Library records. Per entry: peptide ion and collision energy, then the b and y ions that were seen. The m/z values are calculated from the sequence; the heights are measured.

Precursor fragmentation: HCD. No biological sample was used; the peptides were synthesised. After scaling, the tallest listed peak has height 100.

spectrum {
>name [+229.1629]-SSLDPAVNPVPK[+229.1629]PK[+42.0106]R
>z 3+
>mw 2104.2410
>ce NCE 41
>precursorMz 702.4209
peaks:
* 632.3453=100 (b4)
* 800.4351=32 (b6)
* 896.5879=31 (y5)
* 1092.7091=15 (y7)
* 404.2343=13 (b2)
* 448.7976=13 (y5++)
* 517.3184=13 (b3)
* 442.2773=11 (y3)
* 175.1190=9 (y1)
* 317.2022=7 (b1)
* 546.8582=6 (y7++)
* 729.3980=6 (b5)
* 899.5035=6 (b7)
* 1013.5465=6 (b8)
* 737.4588=5 (y11++)
* 1206.7520=5 (y8)
* 603.8796=2 (y8++)
* 995.6563=2 (y6)
* 653.4139=1 (y9++)
* 799.5352=1 (y4)
* 1305.8204=1 (y9)
* 1473.9103=1 (y11)
}

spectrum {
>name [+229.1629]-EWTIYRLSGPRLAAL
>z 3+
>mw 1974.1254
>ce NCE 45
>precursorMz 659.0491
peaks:
* 646.3398=100 (b3)
* 359.2128=76 (b1)
* 545.2921=45 (b2)
* 784.4676=45 (y8)
* 759.4238=43 (b4)
* 132.1019=33 (y1)
* 697.4355=25 (y7)
* 897.5516=25 (y9)
* 203.1390=21 (y2)
* 668.3666=20 (b9++)
* 808.9672=10 (y14++)
* 922.4872=10 (b5)
* 539.7978=9 (b6++)
* 716.8929=9 (b10++)
* 639.8558=7 (b8++)
* 527.3300=6 (y10++)
* 640.4141=4 (y6)
* 715.9276=3 (y13++)
}

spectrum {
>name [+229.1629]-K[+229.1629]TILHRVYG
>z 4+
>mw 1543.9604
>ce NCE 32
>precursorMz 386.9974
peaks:
* 401.2836=100 (b3++)
* 344.7415=82 (b2++)
* 403.2728=65 (b6+++)
* 631.3311=40 (y5)
* 457.8256=35 (b4++)
* 494.2722=27 (y4)
* 316.1692=16 (y5++)
* 294.2177=15 (b1++)
* 436.2956=10 (b7+++)
* 239.1026=9 (y2)
* 526.3550=8 (b5++)
* 744.4152=8 (y6)
* 351.2391=4 (b5+++)
* 490.6501=3 (b8+++)
* 372.7112=2 (y6++)
}

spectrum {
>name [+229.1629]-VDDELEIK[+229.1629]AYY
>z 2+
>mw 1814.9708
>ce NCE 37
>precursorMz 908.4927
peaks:
* 930.4617=100 (b6)
* 559.2925=83 (b3)
* 700.9055=57 (b8++)
* 688.3351=53 (b4)
* 773.4395=53 (y4)
* 444.2656=49 (b2)
* 1043.5458=40 (b7)
* 801.4192=36 (b5)
* 736.4241=29 (b9++)
* 329.2386=27 (b1)
* 886.5236=24 (y5)
* 1015.5662=20 (y6)
* 817.9557=18 (b10++)
* 1257.6929=14 (y8)
* 1128.6503=10 (y7)
* 1372.7197=10 (y9)
* 1487.7467=10 (y10)
* 182.0812=2 (y1)
}

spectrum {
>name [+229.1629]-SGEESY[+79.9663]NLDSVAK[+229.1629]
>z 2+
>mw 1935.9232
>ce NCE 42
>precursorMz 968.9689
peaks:
* 376.2757=100 (y1)
* 447.3128=92 (y2)
* 503.2663=73 (b3)
* 633.4133=70 (y4)
* 632.3089=55 (b4)
* 317.2022=47 (b1)
* 374.2237=36 (b2)
* 719.3409=32 (b5)
* 546.3813=22 (y3)
* 1076.4135=18 (b7)
* 748.4402=17 (y5)
* 1304.5245=12 (b9)
* 861.5243=7 (y6)
* 975.5672=7 (y7)
* 962.3705=6 (b6)
* 1189.4976=5 (b8)
* 1391.5565=2 (b10)
* 1490.6250=2 (b11)
}

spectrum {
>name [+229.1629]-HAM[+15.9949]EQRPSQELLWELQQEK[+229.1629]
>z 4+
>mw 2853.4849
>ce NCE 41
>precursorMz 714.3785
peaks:
* 376.2757=100 (y1)
* 505.3183=74 (y2)
* 720.3486=72 (b10++)
* 633.3769=59 (y3)
* 776.8906=56 (b11++)
* 833.4326=40 (b12++)
* 714.3900=37 (y15+++)
* 761.4355=23 (y4)
* 367.2291=20 (b1)
* 880.4750=13 (y12++)
* 438.2662=11 (b2)
* 874.5195=11 (y5)
* 655.8273=10 (b9++)
* 926.4723=10 (b13++)
* 990.9936=10 (b14++)
* 480.5681=7 (b10+++)
* 499.7556=4 (b6++)
* 437.5540=3 (b9+++)
* 1003.5621=3 (y6)
* 617.9839=2 (b13+++)
* 998.5039=2 (b6)
}